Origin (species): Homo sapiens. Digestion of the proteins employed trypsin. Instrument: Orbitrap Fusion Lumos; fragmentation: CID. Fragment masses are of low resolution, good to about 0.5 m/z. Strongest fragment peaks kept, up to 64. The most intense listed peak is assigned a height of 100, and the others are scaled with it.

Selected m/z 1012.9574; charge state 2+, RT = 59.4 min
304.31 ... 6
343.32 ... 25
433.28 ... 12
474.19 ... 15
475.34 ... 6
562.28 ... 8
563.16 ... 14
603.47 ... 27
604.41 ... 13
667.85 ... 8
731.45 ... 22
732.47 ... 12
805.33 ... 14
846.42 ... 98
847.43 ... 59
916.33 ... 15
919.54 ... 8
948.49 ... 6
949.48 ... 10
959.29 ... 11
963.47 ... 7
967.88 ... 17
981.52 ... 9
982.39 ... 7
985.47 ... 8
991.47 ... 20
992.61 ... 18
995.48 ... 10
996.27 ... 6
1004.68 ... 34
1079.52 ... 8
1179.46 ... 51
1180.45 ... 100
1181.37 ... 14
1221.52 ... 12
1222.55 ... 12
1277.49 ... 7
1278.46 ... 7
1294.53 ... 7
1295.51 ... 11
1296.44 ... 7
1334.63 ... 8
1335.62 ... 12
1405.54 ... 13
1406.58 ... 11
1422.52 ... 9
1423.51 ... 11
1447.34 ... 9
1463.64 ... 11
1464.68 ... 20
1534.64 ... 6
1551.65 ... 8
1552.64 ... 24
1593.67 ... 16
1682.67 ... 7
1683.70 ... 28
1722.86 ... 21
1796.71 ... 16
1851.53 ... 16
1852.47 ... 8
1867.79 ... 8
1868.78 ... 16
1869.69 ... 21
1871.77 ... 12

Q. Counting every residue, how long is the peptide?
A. It contains 14 residues.

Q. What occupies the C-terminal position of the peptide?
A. Arginine [R].

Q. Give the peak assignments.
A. y2 (304.31) | b1 (343.32) | y3 (433.28) | b2 (474.19) | b2 13C (475.34) | y4 (562.28) | b3 (603.47) | b3 13C (604.41) | b4 (731.45) | b4 13C (732.47) | b5 (846.42) | b5 13C (847.43) | a6 (919.54) | a7 (1079.52) | y9 (1179.46) | b8 (1221.52) | b8 13C (1222.55) | y10-NH3 (1277.49) | y10-NH3 13C (1278.46) | y10 (1294.53) | b9 (1334.63) | y11-NH3 (1405.54) | y11-NH3 13C (1406.58) | y11 (1422.52) | b10 (1463.64) | y12-NH3 (1534.64) | y12 (1551.65) | y13 (1682.67)

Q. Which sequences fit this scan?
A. (tmt)-LMEQDTC(cam)NLEEEER
Confidence in the match: high

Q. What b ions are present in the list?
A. b1, b2, b3, b4, b5, b8, b9 and b10.

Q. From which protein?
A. Structural maintenance of chromosomes protein 5 (SMC5, Q8IY18), residues 720 to 733.

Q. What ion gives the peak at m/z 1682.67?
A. mz=1682.67; ion=y13; description=the last 13 residues (MEQDTCNLEEEER), charge 1+

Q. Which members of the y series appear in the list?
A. y2, y3, y4, y9, y10, y11, y12 and y13.